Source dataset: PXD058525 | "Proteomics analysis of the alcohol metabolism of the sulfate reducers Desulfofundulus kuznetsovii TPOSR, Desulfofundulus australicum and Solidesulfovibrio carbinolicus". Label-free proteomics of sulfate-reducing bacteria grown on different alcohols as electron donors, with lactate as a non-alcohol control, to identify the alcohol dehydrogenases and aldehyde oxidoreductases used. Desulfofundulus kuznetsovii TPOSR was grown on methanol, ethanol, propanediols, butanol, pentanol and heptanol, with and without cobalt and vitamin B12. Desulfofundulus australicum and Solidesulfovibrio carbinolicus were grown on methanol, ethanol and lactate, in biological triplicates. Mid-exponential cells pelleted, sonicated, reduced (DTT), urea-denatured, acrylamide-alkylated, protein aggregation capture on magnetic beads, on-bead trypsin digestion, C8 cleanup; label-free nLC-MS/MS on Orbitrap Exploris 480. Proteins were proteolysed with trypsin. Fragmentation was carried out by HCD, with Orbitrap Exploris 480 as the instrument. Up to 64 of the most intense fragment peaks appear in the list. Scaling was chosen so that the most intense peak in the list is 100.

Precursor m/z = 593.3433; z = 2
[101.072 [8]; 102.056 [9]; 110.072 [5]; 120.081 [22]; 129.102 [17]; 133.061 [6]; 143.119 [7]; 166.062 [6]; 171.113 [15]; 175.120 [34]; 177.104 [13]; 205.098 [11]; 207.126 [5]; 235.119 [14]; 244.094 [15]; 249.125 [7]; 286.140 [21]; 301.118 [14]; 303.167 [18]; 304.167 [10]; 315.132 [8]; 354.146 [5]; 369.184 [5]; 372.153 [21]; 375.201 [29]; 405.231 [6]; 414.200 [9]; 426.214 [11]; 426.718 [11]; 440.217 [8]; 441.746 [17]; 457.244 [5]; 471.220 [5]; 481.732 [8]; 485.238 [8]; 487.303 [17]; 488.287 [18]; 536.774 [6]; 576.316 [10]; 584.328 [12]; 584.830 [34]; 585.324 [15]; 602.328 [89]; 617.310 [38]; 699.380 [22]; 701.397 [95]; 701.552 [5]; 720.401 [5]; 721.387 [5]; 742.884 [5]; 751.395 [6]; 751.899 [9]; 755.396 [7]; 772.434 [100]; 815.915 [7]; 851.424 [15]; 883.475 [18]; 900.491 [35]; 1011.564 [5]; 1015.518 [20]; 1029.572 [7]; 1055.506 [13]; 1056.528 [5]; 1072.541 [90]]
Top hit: RVSLAGDLAAGR
Assignment confidence: highly likely
Chemical formula: C49H88N18O16; Calculated monoisotopic mass: 1184.6626 Da; Explained intensity: 20%; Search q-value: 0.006; Protein: DUF1800 domain-containing protein (C3Y92_15365, A0A4P6HMS5); Neutral mass: 1184.672 Da; Order not shown by the fragments: V2-G6, L8-G11
Annotation:
175.120 → y1
244.094 → int AGD
457.244 → y10-NH3++
487.303 → y5
584.830 → prec-NH3++
602.328 → y6
699.380 → b7
1011.564 → b11
1029.572 → y11
Apparently also in the isolation window: IGDQAVNIAER (2+), giving b2 171.113, b3 286.140, y3 375.201, b4 414.200, b5 485.238, y4 488.287, y6 701.397, y7 772.434, y8 900.491, y9 1015.518, y10 1072.541